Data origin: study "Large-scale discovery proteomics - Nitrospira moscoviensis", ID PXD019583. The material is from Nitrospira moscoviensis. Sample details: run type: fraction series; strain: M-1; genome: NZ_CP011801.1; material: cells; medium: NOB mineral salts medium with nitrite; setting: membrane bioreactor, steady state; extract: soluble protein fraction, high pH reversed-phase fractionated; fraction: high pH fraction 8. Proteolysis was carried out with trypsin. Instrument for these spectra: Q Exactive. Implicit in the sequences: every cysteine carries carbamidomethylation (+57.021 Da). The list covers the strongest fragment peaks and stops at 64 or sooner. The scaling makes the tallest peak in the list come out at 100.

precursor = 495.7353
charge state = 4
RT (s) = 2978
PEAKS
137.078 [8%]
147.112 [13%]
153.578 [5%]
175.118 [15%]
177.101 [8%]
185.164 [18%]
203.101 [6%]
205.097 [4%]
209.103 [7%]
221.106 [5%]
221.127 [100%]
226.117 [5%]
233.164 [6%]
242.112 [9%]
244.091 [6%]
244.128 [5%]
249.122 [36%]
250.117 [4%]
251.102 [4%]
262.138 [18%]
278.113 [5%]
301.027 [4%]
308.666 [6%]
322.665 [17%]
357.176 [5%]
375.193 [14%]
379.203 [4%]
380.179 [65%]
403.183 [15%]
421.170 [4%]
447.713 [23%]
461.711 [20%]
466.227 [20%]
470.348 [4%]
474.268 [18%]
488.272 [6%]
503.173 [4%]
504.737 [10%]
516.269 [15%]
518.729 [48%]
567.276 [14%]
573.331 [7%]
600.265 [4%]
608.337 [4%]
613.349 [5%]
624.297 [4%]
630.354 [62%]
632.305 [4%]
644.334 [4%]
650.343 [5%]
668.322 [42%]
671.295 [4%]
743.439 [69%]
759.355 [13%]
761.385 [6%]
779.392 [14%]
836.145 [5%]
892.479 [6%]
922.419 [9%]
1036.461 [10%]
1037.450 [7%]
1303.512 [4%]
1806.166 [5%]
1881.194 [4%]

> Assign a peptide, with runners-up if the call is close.
HAGHIQDYNYITTGFDK
Estimated confidence: 0.99

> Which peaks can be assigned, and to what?
147.112 → y1
209.103 → b2
244.128 → y2-H2O
262.138 → y2
322.665 → b6²⁺
357.176 → int. IQD
380.179 → b7²⁺
403.183 → b4
421.170 → int. TGFD
461.711 → b8²⁺
466.227 → y4
488.272 → a5
516.269 → b5
518.729 → b9²⁺
567.276 → y5
600.265 → b10²⁺
644.334 → b6
668.322 → y6
759.355 → b7
922.419 → b8
1036.461 → b9

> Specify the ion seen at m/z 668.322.
Peak m/z 668.322 -> y6: the last 6 residues (TTGFDK), charge 1+.